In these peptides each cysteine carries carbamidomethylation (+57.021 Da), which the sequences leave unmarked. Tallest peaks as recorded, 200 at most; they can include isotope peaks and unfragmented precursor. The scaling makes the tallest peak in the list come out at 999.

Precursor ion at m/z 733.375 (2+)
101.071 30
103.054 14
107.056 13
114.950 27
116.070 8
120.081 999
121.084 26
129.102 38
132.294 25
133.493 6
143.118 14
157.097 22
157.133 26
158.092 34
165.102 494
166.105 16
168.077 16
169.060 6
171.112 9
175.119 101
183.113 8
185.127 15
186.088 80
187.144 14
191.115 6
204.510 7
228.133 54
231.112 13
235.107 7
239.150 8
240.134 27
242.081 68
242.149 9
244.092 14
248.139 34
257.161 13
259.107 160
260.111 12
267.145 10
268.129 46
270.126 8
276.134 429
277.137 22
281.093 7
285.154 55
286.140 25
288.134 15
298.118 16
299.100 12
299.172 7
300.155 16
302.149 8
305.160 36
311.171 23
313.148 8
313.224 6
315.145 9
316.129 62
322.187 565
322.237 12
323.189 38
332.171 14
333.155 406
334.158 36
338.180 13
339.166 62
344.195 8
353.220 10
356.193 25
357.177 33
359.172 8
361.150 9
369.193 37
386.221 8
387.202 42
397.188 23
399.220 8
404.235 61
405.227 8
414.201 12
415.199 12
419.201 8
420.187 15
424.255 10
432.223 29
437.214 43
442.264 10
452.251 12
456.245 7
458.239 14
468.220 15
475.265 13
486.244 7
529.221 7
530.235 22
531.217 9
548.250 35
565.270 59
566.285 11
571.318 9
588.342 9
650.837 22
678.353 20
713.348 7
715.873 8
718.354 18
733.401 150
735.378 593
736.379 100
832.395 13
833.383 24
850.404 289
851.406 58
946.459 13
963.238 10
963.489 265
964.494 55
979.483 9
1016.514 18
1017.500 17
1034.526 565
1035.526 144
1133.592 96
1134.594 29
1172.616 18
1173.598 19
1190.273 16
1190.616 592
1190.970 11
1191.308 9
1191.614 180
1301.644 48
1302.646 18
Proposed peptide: FQGVALDGIQDFR
Confidence in the match: 99%
Modifications: none | Chemical formula: C66H100N18O20 | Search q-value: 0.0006 | Taxon: Vibrio anguillarum | Neutral mass: 1464.735 Da
Marked peaks:
101.07: immonium Q
120.08: immonium F
121.08: immonium F isotope
129.10: internal GV-CO
143.12: internal VA-CO
157.10: internal GV
157.13: internal AL-CO
158.09: y1-NH3
171.11: internal VA
175.12: y1
185.13: internal AL
186.09: internal QG
228.13: internal GVA
242.15: internal IQ
244.09: internal QD
248.14: a2
259.11: b2-NH3
260.11: b2-NH3 isotope
276.13: b2
277.14: b2 isotope
285.15: internal QGV
286.14: internal LDG
299.17: internal GIQ
300.16: internal ALD
305.16: a3
315.15: b3-H2O
316.13: b3-NH3
322.19: y2
323.19: y2 isotope
333.16: b3
334.16: b3 isotope
356.19: internal QGVA
357.18: internal IQD
414.20: internal DGIQ
415.20: b4-NH3
419.20: y3-H2O
420.19: y3-NH3
432.22: b4
437.21: y3
548.25: y4-NH3
565.27: y4
650.84: y12-H2O++
678.35: y5
718.35: y6-NH3
735.38: y6
736.38: y6 isotope
832.40: y7-H2O
833.38: y7-NH3
850.40: y7
851.41: y7 isotope
946.46: y8-NH3
963.49: y8
964.49: y8 isotope
1016.51: y9-H2O
1017.50: y9-NH3
1034.53: y9
1035.53: y9 isotope
1133.59: y10
1134.59: y10 isotope
1173.60: y11-NH3
1190.62: y11
1191.61: y11 isotope
1301.64: y12-NH3
1302.65: y12-NH3 isotope

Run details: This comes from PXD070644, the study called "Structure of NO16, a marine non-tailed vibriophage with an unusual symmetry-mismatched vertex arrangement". Species in the dataset: Vibrio anguillarum and Elsinorevirus NO16. Experimental condition: strain: NO16; material: purified virions; extract: S-Trap trypsin digestion; genome: MH730557. Proteolysis: trypsin. Instrument = Orbitrap Exploris 240; fragmentation = HCD.